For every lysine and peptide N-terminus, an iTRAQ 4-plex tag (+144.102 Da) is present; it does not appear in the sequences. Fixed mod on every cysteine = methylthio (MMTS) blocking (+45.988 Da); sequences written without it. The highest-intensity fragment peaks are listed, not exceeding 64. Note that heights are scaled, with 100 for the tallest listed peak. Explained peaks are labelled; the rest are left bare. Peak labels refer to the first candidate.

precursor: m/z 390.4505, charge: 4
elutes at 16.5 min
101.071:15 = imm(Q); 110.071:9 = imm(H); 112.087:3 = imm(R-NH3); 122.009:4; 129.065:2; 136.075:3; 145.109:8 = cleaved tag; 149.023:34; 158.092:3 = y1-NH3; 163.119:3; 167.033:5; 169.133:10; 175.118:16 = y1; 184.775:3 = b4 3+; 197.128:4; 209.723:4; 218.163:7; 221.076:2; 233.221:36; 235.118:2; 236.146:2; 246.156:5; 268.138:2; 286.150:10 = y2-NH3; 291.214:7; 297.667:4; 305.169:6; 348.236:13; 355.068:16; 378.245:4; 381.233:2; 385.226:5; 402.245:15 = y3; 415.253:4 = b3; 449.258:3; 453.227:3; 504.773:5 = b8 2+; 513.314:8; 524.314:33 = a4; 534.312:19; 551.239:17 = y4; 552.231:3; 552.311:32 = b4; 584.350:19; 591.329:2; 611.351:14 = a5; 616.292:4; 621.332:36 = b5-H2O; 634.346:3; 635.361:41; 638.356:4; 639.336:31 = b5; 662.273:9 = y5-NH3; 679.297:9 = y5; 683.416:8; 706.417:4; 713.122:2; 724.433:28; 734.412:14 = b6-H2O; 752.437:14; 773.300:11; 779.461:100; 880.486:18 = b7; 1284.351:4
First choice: RGGHSLQQCVQR (99%)
Matched intensity: 39%
Backbone bonds with an ion: 7 of 11
Order not fixed by the main ion series: R1-G3, L6-Q7, V10-Q11

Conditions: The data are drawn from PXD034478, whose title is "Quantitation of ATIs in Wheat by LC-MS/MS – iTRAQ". Species in the dataset: Triticum aestivum and Triticum turgidum subsp. durum. Conditions of this sample: material: wholemeal flour (grain); extract: total extractable protein (50% 1-propanol, Tris-HCl, DTT), tryptic peptides; itraq mix: control cultivar (114, 116) and ATI-silenced line (115, 117). The proteins underwent trypsin digestion. Tandem mass spectra were obtained on Q Exactive HF.